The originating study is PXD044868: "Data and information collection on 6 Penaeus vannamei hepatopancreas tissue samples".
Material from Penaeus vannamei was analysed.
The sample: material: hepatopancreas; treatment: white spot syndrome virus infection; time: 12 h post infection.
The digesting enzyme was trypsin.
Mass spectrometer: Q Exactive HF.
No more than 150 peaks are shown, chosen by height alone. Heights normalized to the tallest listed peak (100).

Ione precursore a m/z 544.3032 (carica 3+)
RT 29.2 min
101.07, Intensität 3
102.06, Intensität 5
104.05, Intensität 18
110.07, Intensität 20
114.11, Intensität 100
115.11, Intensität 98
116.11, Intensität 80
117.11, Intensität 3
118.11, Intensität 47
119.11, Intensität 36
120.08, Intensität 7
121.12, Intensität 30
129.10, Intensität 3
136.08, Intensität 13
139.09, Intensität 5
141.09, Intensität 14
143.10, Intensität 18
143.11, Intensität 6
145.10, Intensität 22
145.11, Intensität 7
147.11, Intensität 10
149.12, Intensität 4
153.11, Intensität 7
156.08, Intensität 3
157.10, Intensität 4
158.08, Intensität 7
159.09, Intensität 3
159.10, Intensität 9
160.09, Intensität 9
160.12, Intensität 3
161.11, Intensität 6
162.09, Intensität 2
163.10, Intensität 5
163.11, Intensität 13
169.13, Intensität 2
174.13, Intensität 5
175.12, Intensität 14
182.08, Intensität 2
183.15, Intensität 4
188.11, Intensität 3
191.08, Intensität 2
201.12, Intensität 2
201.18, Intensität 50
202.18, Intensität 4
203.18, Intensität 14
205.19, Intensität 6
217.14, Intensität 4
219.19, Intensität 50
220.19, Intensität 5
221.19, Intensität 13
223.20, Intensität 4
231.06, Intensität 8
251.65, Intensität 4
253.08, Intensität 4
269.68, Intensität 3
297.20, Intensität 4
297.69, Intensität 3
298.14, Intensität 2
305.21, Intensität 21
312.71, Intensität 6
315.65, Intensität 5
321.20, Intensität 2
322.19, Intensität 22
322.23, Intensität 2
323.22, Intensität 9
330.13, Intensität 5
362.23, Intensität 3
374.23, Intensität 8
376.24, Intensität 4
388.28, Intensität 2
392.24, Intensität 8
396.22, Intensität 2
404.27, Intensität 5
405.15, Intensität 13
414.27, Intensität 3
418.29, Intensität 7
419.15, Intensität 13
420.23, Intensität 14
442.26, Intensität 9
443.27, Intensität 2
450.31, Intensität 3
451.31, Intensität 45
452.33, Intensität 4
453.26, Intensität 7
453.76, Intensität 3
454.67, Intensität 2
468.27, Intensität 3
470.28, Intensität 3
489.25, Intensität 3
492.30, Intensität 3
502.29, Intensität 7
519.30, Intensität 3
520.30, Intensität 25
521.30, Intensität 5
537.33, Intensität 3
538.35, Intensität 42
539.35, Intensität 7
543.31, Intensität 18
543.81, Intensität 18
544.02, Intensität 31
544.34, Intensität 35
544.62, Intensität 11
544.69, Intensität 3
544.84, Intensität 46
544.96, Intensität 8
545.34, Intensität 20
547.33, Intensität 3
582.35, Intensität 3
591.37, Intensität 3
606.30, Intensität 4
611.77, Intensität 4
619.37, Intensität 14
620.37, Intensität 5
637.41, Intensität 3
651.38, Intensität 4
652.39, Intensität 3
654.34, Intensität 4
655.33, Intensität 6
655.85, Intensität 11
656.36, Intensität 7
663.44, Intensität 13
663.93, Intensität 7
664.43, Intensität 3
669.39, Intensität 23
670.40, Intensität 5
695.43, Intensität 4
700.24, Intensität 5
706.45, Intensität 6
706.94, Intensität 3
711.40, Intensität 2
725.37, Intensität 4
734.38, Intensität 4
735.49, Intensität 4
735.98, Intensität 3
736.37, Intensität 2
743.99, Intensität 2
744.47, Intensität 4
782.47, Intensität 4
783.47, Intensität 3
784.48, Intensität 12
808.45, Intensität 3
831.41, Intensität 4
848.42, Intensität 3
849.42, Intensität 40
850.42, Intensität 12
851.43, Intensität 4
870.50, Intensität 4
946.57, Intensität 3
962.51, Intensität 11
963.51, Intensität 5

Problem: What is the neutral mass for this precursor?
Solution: Neutral mass: 1629.888 Da; formula: (m/z − 1.00728) × 3.

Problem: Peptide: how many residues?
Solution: Residues: 9.

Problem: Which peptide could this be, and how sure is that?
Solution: [+304.2054]-SQVN[+0.9840]DIMSK[+304.2054]
How sure: 99%

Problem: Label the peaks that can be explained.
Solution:
- 451.31: y1
- 538.35: y2
- 269.68: y2^2+
- 669.39: y3
- 782.47: y4
- 392.24: b1
- 520.30: b2
- 619.37: b3
- 849.42: b5
- 962.51: b6
- 651.38: y3-H2O
- 502.29: b2-H2O
- 831.41: b5-H2O
- 492.30: a2
- 591.37: a3
- 330.13: int. VN[+0.9840]D
- 101.07: imm(Q)
- 104.05: imm(M)
- 305.21: tag ion
- 114.11: reporter
- 115.11: reporter
- 116.11: reporter
- 117.11: reporter
- 118.11: reporter
- 119.11: reporter
- 121.12: reporter
- 521.30: b2 M+1
- 539.35: y2 M+1
- 620.37: b3 M+1
- 652.39: y3-H2O M+1
- 670.40: y3 M+1
- 850.42: b5 M+1
- 851.43: b5 M+2
- 963.51: b6 M+1

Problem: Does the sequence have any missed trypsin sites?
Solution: No, none.

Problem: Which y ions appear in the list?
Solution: y1, y2, y3 and y4.

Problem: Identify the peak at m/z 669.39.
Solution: The peak at m/z 669.39 is assigned to y3, which represents the last 3 residues (MSK), charge 1+.

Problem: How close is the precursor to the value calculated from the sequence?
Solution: A theoretical m/z of 544.3025 puts the error at +1.2 ppm.